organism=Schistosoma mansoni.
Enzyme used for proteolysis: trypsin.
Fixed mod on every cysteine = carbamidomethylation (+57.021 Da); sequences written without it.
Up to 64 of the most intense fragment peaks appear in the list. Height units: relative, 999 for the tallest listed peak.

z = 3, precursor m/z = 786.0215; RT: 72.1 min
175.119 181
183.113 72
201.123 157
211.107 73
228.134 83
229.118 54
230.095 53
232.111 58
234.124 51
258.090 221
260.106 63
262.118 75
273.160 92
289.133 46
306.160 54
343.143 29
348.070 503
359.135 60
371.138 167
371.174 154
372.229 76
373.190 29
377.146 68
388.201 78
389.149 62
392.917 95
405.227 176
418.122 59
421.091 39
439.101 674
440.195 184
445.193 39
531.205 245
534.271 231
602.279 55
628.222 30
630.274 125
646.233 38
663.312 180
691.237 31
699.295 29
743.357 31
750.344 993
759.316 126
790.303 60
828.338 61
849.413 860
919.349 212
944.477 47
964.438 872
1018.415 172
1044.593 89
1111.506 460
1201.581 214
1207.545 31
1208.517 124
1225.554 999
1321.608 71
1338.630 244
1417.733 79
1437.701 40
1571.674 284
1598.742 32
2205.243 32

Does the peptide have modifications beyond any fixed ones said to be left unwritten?
Nope.

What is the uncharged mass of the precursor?
First m/z − 1.00728, then × 3: 2355.043 Da.

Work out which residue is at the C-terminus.
Arginine [R].

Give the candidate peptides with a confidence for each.
  EVCPCLCVINFDVSEEVMR	firm

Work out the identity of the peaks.
175.119: y1 +R; 306.160: y2 +M; 405.227: y3 +V; 534.271: y4 +E; 663.312: y5 +E; 750.344: y6 +S; 849.413: y7 +V; 964.438: y8 +D; 1111.506: y9 +F; 1225.554: y10 +N; 1338.630: y11 +I; 1437.701: y12 +V; 229.118: b2 +EV; 389.149: b3 +C; 646.233: b5 +PC; 759.316: b6 +L; 919.349: b7 +C; 1018.415: b8 +V; 289.133: y2-NH3; 388.201: y3-NH3; 1207.545: y10-H2O; 1208.517: y10-NH3; 1321.608: y11-NH3; 211.107: b2-H2O; 371.138: b3-H2O; 628.222: b5-H2O; 201.123: a2; 228.134: internal IN; 230.095: internal CP-CO; 232.111: internal VC-CO; 234.124: internal NF-CO; 258.090: internal CP; 260.106: internal VC; 262.118: internal NF; 371.174: internal PCL; 373.190: internal LCV; 377.146: internal NFD; 418.122: internal CPC; 445.193: internal VSEE; 531.205: internal CPCL; 630.274: internal PCLCV; 743.357: internal PCLCVI

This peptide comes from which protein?
Adenylate kinase 1 (Smp_071390, G4V9S0), residues 109 to 127 (shared; other genes: 1).

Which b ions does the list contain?
b2, b3, b5, b6, b7 and b8.